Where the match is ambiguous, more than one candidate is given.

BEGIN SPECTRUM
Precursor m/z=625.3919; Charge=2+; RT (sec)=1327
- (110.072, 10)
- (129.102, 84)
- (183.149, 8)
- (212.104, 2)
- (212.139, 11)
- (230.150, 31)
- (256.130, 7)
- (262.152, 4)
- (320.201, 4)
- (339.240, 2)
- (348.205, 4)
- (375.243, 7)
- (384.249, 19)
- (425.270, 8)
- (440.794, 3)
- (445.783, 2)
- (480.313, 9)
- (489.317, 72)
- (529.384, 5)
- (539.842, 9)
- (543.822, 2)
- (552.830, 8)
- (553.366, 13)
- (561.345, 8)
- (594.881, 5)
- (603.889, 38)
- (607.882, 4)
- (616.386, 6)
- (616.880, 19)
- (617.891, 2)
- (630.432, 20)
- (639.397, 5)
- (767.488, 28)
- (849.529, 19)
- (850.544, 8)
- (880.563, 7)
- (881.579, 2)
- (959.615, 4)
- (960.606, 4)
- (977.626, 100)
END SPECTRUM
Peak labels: y4 = 529.384; y5 = 630.432; y6 = 767.488; y6²⁺ = 384.249; y7²⁺ = 440.794; y8 = 977.626; y8²⁺ = 489.317; y9²⁺ = 553.366; y1-H2O = 129.102; y6-H2O²⁺ = 375.243; y8-H2O = 959.615; y8-NH3 = 960.606; y8-H2O²⁺ = 480.313; b2-NH3 = 256.130; b9-NH3²⁺ = 543.822; parent-H2O²⁺ = 616.386; parent-NH3²⁺ = 616.880; internal KPI = 339.240; internal PIH = 348.205; immonium H = 110.072
Best candidate: (+43.01)-TKPIHTIIRK
Confidence: firm
Chemical formula: C56H100N18O14
Calculated mass: 1248.7666 Da
Error: +2.1 ppm
Observed mass: 1248.769 Da
Order taken from the database: I7-K10

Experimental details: The sample was obtained from Homo sapiens. Sample details: strain: U2OS; treatment: untreated; time: 0 h; extract: His10-SUMO-2 conjugate purification (denaturing). Proteolysis was carried out with trypsin. Ions fragmented via HCD.